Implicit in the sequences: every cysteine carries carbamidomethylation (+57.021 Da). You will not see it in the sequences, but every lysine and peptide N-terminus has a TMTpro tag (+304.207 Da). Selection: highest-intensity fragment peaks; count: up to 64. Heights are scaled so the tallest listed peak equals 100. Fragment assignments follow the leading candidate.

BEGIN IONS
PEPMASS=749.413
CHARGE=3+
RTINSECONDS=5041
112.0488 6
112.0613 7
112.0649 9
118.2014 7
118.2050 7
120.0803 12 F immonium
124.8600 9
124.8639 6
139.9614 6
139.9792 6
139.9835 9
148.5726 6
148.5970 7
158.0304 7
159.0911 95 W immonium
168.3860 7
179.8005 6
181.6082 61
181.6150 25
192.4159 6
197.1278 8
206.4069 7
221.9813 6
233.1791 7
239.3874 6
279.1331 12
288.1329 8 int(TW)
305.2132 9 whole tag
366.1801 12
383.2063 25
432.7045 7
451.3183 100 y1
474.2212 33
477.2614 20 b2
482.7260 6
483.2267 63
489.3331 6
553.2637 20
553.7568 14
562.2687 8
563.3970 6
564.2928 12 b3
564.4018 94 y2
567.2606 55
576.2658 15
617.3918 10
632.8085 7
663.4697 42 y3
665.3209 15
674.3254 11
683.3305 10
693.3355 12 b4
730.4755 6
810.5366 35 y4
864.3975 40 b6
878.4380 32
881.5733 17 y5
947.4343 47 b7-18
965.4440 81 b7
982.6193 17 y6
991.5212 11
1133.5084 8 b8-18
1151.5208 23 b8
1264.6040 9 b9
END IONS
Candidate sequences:
- GN[Deamidated]SEGNTWLTAFVLK - secure, 98%
Molecular formula: C90[13C]14H162N20[15N]4O30; Calculated monoisotopic mass: 2245.2240 Da; Protein: Alpha-2-macroglobulin (A2M, Q7SIH1); Location: 1070-1084; Protein's organism: Bos taurus; Observed mass: 2245.217 Da; Order taken from the database: G1-N2, G5-N6

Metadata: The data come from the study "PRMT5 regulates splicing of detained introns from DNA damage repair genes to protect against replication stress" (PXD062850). The analysed material came from Homo sapiens. Sample conditions: material: Merkel cell carcinoma cells. Proteins were subjected to digestion with trypsin. Recorded with HCD fragmentation (instrument: Orbitrap Eclipse).